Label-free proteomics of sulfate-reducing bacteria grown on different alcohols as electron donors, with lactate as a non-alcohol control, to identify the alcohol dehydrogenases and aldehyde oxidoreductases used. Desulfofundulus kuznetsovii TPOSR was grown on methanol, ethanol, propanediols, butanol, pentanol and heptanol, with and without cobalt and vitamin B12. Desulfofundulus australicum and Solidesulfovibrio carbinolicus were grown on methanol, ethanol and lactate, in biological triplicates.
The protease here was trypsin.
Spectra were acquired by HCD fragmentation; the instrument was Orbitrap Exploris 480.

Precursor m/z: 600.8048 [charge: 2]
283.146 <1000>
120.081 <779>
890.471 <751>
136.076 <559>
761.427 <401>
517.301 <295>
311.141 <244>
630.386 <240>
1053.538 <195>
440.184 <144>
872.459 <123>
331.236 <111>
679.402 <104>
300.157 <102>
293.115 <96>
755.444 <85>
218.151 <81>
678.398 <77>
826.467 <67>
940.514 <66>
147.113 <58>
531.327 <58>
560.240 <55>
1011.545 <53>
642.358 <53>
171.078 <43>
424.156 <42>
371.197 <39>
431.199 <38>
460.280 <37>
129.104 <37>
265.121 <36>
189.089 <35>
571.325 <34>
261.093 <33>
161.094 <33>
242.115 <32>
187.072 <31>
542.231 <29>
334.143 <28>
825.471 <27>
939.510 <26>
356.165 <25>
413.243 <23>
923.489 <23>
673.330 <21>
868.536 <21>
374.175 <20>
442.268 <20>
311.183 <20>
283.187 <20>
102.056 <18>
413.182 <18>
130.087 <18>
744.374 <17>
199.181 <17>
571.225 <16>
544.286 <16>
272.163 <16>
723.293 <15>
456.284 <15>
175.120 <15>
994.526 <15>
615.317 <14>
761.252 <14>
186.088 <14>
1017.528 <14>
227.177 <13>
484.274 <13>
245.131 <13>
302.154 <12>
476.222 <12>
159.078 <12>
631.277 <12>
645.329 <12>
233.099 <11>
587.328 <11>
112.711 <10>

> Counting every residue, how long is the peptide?
10 residues.

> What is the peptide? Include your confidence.
FYEMLGELAK 0.99

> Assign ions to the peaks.
a2 (283.15), imm. F (120.08), y8 (890.47), imm. Y (136.08), y7 (761.43), y5 (517.30), b2 (311.14), y6 (630.39), y9 (1053.54), b3 (440.18), y8-H2O (872.46), y3 (331.24), internal LGE (300.16), internal YE (293.12), y2 (218.15), y1 (147.11), internal YEM (424.16), internal GELA (371.20), internal EMLG (431.20), y4 (460.28), y1-H2O (129.10), internal YE-CO (265.12), internal EM (261.09), internal EML-H2O (356.17), internal LGEL (413.24), internal EML (374.18), y4-H2O (442.27), imm. E (102.06), y1-NH3 (130.09), b4 (571.23), internal ML (245.13), internal MLG (302.15), internal EM-CO (233.10)
Another precursor seems to contribute: ADFILAPEGLR/2 at m/z 601.34, with y1 (175.12), b2 (187.07), b3 (334.14), y5 (571.33), y6 (642.36), y7 (755.44), y8 (868.54)